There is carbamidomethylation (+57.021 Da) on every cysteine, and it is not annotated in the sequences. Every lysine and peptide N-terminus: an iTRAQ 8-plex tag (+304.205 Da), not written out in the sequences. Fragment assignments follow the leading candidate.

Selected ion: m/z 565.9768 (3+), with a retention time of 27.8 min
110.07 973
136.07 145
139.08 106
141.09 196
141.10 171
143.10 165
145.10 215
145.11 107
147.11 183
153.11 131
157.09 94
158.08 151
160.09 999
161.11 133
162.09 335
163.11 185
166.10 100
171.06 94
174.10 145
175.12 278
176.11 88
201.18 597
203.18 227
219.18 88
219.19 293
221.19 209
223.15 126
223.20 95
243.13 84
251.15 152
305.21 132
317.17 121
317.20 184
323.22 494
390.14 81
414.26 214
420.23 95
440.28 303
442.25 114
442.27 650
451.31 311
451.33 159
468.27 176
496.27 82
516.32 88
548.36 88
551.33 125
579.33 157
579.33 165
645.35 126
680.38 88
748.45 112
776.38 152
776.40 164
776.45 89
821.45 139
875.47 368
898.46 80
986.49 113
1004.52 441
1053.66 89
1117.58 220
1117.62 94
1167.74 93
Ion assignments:
- 175.12: y1 +R
- 516.32: y4 +ELV
- 645.35: y5 +E
- 776.40: y6 +M
- 875.47: y7 +V
- 1004.52: y8 +E
- 1117.58: y9 +L
- 442.27: b1 +H
- 579.33: b2 +H
- 821.45: b4 +LE
- 986.49: y8-H2O
- 551.33: a2
- 110.07: H immonium
Top candidate: HHLEVMEELVR
Probability correct: 99%
Other possibilities: none
Modifications: only the fixed ones
Molecular formula: C67[13C]7H122N21[15N]O21S
Theoretical neutral mass: 1694.9081 Da
Error: +0.3 ppm
Matched intensity: 30%
Cleavages seen: 8 of 10
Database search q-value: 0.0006
Protein match: Beta-glucuronidase (Gusb, P12265)
Species: Mus musculus
Precursor neutral mass: 1694.909 Da
Residues whose order the peaks leave open: E8-V10

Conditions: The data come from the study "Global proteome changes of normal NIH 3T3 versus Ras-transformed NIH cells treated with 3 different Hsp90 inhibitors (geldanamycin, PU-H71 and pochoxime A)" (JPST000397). Species sampled: Mus musculus. Conditions of this sample: material: cultured fibroblast cells; time: 24 h treatment; medium: DMEM with 10% fetal bovine serum; mixed in run: normal NIH-3T3 and Ras-transformed NIH-3T3 cells treated with vehicle (DMSO), geldanamycin, PU-H71 or pochoxime A. Digest: trypsin. Source instrument: TripleTOF 5600.